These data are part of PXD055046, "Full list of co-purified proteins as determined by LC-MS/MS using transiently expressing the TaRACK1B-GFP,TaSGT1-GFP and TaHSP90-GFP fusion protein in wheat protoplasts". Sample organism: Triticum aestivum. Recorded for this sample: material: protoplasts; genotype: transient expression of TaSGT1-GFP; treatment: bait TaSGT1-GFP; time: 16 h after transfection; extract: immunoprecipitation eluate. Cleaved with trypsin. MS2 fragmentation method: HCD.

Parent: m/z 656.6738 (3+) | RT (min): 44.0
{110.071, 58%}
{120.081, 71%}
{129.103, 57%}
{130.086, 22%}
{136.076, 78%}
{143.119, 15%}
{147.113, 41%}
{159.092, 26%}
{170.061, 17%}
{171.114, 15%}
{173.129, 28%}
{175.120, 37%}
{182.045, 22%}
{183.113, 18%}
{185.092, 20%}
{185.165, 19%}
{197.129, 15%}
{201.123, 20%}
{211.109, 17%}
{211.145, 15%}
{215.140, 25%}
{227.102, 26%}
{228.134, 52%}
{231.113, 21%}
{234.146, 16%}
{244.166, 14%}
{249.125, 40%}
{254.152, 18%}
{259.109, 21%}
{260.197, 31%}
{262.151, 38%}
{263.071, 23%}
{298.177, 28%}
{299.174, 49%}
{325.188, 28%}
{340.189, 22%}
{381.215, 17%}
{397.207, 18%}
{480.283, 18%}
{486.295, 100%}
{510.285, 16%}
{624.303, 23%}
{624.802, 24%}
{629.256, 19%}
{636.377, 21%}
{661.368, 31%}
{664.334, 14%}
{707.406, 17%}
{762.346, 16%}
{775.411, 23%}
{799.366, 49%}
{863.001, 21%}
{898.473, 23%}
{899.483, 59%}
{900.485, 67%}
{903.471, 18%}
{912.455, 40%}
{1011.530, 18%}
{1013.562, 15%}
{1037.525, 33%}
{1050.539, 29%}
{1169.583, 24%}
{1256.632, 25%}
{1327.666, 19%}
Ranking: {"LNAAASIASGTVLGLHDDSR": "very strong"}
PTMs: none; Chemical formula: C82H138N26O30; Calculated monoisotopic mass: 1967.0072 Da; Share of listed intensity explained: 25%; Bond coverage: 11 of 19; Protein: Cytosol aminopeptidase domain-containing protein (CFC21_035088, A0A9R1F555); Taxon: Triticum aestivum; Observed mass: 1967.000 Da
Explained peaks: 175.12 (y(1)); 262.15 (y(2)); 629.26 (y(5)); 799.37 (y(7)); 912.46 (y(8)); 1011.53 (y(9)); 1169.58 (y(11)); 1256.63 (y(12)); 1327.67 (y(13)); 664.33 (y(13) 2+); 228.13 (b(2)); 299.17 (b(3)); 211.11 (b(2)-NH3); 110.07 (imm H)